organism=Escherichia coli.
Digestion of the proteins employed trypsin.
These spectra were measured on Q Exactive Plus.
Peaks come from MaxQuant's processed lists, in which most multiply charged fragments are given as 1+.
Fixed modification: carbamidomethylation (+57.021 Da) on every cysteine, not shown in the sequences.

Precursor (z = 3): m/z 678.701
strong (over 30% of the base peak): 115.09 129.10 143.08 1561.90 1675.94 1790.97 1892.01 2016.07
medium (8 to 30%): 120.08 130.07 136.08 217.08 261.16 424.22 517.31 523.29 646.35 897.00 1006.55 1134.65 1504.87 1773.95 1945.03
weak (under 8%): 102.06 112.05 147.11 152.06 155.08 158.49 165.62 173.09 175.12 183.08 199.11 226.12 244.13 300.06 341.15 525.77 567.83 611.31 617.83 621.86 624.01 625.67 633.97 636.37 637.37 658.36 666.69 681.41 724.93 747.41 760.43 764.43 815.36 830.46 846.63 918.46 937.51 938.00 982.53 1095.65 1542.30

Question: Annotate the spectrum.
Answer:
mz,ion
147.11,y1
261.16,y2
424.22,y3
523.29,y4
636.37,y5
764.43,y6
1006.55,y8
1134.65,y9
567.83,y9++
1504.87,y13
1561.90,y14
1675.94,y15
1790.97,y16
1892.01,y17
143.08,b2
244.13,b3
1773.95,b17
129.10,y1-H2O
747.41,y6-NH3
937.51,y17-H2O++
938.00,y17-NH3++
1945.03,y18-H2O
226.12,b3-H2O
341.15,b4-H2O
115.09,a2
155.08,int AT-H2O
173.09,int AT
217.08,int TD
102.06,E immonium
136.08,Y immonium

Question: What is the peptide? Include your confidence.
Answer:
#1 AATDNGGSLIKELQLVYNK 0.99